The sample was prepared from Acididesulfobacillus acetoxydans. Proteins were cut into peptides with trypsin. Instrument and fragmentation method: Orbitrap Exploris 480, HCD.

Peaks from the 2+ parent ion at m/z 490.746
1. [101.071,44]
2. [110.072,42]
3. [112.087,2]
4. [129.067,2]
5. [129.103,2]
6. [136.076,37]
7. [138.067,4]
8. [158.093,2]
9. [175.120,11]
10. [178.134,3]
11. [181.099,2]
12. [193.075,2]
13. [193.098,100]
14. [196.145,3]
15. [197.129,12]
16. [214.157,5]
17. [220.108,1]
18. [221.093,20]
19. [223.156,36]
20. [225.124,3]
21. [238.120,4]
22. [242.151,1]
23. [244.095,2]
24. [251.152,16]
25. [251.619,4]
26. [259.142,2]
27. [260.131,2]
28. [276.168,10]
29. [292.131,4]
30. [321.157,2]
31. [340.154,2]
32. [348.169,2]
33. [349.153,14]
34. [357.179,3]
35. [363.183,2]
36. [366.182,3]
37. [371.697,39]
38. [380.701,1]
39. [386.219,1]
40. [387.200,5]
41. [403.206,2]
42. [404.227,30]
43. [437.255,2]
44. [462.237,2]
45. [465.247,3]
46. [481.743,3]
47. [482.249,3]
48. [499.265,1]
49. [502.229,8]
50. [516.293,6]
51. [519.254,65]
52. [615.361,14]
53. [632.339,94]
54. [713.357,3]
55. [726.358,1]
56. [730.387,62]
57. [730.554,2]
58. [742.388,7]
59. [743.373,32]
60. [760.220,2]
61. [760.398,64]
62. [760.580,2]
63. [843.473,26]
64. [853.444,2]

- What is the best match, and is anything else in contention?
  GYQIDQTR
Confidence: 0.99
Close rivals: none

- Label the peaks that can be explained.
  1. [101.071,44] [imm Q]
2. [110.072,42] [?]
3. [112.087,2] [imm R-17]
4. [129.067,2] [?]
5. [129.103,2] [?]
6. [136.076,37] [imm Y]
7. [138.067,4] [?]
8. [158.093,2] [y1-17]
9. [175.120,11] [y1]
10. [178.134,3] [?]
11. [181.099,2] [?]
12. [193.075,2] [?]
13. [193.098,100] [a2]
14. [196.145,3] [?]
15. [197.129,12] [?]
16. [214.157,5] [internal QI-28]
17. [220.108,1] [?]
18. [221.093,20] [b2]
19. [223.156,36] [?]
20. [225.124,3] [?]
21. [238.120,4] [?]
22. [242.151,1] [internal QI]
23. [244.095,2] [internal DQ]
24. [251.152,16] [?]
25. [251.619,4] [y4-17^2]
26. [259.142,2] [y2-17]
27. [260.131,2] [y4^2]
28. [276.168,10] [y2]
29. [292.131,4] [internal YQ]
30. [321.157,2] [a3]
31. [340.154,2] [?]
32. [348.169,2] [?]
33. [349.153,14] [b3]
34. [357.179,3] [internal QID]
35. [363.183,2] [?]
36. [366.182,3] [?]
37. [371.697,39] [y6-18^2]
38. [380.701,1] [y6^2]
39. [386.219,1] [y3-18]
40. [387.200,5] [y3-17]
41. [403.206,2] [?]
42. [404.227,30] [y3]
43. [437.255,2] [?]
44. [462.237,2] [b4]
45. [465.247,3] [?]
46. [481.743,3] [precursor-18^2]
47. [482.249,3] [precursor-18^2 isotope]
48. [499.265,1] [?]
49. [502.229,8] [y4-17]
50. [516.293,6] [?]
51. [519.254,65] [y4]
52. [615.361,14] [?]
53. [632.339,94] [y5]
54. [713.357,3] [?]
55. [726.358,1] [?]
56. [730.387,62] [?]
57. [730.554,2] [?]
58. [742.388,7] [y6-18]
59. [743.373,32] [y6-17]
60. [760.220,2] [?]
61. [760.398,64] [y6]
62. [760.580,2] [?]
63. [843.473,26] [?]
64. [853.444,2] [?]
Probable second peptide in the scan: HIDVLNNR/2 at m/z 490.77, with 251.152 b2; 403.206 y3; 465.247 b4; 516.293 y4; 615.361 y5; 730.387 y6; 843.473 y7